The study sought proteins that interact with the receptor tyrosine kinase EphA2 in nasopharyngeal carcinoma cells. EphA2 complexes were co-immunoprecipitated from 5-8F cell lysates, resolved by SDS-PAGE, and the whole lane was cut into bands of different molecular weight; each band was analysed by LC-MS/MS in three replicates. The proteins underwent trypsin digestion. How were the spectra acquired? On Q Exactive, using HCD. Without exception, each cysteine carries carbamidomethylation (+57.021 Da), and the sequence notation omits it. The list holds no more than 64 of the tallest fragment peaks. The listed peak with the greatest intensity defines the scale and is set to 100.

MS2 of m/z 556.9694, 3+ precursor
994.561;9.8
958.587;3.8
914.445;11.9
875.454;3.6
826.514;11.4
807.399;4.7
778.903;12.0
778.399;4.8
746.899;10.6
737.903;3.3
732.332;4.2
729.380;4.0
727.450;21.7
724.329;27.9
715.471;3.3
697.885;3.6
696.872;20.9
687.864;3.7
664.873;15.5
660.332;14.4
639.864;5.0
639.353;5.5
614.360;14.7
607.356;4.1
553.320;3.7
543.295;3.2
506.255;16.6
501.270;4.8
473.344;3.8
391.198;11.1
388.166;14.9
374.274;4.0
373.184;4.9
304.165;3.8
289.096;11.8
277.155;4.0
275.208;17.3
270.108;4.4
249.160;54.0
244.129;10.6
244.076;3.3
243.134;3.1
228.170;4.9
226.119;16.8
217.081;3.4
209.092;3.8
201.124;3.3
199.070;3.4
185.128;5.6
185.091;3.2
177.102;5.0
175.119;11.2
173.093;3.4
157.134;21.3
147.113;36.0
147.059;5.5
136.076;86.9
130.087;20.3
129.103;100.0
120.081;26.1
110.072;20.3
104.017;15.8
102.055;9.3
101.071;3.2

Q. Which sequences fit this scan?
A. LYDTAM[Oxidation]DKLEVVKK (prob. 99%)

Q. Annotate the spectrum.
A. y1 +K (147.11), y2 +K (275.21), y3 +V (374.27), y4 +V (473.34), y6 +LE (715.47), y8 +DK (958.59), y9++ +M[Oxidation] (553.32), y11++ +TA (639.35), y12++ +D (696.87), y13++ +Y (778.40), b2 +LY (277.16), y1-H2O (129.10), y1-NH3 (130.09), y11-CH4SO++ (607.36), y12-CH4SO++ (664.87), y12-H2O++ (687.86), a2 (249.16), imm. E (102.06), imm. Y (136.08)

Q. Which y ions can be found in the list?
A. y1, y2, y3, y4, y6, y8, y9, y11, y12 and y13.

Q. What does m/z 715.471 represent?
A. mz=715.471; ion=y6; description=the last 6 residues (LEVVKK), charge 1+